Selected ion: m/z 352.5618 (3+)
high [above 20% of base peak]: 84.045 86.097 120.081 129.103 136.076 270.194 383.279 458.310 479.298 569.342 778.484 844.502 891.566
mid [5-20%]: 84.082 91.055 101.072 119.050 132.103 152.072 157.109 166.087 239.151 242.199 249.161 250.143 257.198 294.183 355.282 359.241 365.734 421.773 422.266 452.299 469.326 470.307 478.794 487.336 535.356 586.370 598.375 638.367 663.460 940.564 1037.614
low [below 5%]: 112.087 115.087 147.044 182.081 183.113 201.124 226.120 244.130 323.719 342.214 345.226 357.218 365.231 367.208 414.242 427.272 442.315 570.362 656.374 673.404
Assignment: RLLSQVRAL (near certain)
Formula: C46H86N16O12; Mass error: +2.3 ppm; Matched intensity: 39%; Cleavages seen: 7 of 8; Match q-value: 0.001; From protein: Endoplasmic reticulum membrane sensor NFE2L1 (NFE2L1, Q14494); Residues: 82-90; Taxon: Homo sapiens; Observed mass: 1054.664 Da; Residues the ladder does not order: R1-L2
Interpreted peaks:
mz,ion
84.045,immonium Q-NH3
86.097,immonium L/I
101.072,immonium Q
112.087,immonium R-NH3
132.103,y1
242.199,a2
270.194,b2
342.214,y3-NH3
355.282,a3
359.241,y3
383.279,b3
427.272,b7²⁺
442.315,a4
452.299,b4-H2O
458.310,y4
470.307,b4
569.342,y5-NH3
586.370,y5
598.375,b5
656.374,y6-NH3
673.404,y6

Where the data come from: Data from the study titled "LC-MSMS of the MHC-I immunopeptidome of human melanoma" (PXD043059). Sample from Homo sapiens. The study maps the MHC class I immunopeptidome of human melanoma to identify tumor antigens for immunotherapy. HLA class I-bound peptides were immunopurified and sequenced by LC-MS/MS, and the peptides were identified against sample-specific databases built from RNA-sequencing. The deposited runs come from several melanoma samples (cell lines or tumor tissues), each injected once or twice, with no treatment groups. The peptides were measured without protease digestion. Source instrument: orbitrap.